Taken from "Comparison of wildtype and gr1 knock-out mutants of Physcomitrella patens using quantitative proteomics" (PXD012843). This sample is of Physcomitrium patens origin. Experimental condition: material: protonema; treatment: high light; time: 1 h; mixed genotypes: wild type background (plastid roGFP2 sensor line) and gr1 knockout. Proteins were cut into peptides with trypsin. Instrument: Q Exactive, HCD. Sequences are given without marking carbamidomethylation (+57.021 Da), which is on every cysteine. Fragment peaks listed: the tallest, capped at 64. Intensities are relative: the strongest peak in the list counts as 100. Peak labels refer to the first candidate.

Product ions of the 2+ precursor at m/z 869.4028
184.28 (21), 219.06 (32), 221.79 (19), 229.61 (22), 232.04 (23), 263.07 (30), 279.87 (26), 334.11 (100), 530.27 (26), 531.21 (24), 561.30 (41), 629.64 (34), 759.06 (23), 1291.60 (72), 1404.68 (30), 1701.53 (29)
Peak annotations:
561.30,y5
1291.60,y13
1404.68,y14
263.07,b2
334.11,b3
Sequence: M(+15.99)DALGEGSEASIGIESR (90%)
Modified residues: oxidation on M1
Formula: C69H116N20O30S
Matched intensity: 49%
From protein: Nop domain-containing protein (LOC112288739, A0A2K1JUQ8)
Protein positions: 370-386
Neutral mass: 1736.791 Da
Order taken from the database: M1-D2, G5-I12, G13-R17